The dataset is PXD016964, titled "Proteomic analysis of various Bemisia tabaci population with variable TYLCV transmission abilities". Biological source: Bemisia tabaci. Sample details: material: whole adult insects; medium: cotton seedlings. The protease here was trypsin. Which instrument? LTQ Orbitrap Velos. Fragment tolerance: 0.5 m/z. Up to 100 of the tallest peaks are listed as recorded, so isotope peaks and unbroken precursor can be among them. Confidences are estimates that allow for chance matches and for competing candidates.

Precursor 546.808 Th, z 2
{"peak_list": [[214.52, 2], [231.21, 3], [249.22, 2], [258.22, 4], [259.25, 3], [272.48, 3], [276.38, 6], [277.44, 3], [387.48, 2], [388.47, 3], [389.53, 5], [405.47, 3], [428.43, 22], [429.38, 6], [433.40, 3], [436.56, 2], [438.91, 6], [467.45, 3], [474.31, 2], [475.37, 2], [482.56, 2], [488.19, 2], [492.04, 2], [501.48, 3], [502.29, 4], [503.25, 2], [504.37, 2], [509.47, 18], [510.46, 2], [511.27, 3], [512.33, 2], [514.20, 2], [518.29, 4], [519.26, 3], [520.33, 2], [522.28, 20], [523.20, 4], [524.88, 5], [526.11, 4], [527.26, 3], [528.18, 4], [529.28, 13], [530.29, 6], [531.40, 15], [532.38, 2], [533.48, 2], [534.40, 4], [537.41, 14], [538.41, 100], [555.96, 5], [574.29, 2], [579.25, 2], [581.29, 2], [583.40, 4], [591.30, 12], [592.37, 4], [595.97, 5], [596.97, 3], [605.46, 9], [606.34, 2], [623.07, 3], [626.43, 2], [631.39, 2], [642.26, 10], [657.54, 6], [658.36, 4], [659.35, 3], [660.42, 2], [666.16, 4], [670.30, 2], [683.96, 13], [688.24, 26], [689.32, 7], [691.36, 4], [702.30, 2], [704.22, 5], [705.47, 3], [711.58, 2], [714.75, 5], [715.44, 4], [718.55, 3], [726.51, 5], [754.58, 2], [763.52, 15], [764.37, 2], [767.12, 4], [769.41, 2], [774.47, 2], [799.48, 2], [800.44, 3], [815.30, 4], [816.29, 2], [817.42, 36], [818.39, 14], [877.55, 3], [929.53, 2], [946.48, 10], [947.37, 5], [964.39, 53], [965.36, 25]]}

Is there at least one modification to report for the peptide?
No, none to report.

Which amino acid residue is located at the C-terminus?
Lysine, symbol K.

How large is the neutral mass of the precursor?
1091.601 Da, which is the difference m/z − 1.00728 multiplied by 2.

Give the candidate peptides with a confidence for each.
1. KFEWLLEK (99%)

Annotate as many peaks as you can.
502.29: y4
688.24: y5
817.42: y6
964.39: y7
591.30: b4
946.48: b7
592.37: b4+i
689.32: y5+i
818.39: y6+i
965.36: y7+i

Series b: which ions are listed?
b4 and b7.

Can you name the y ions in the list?
y4, y5, y6 and y7.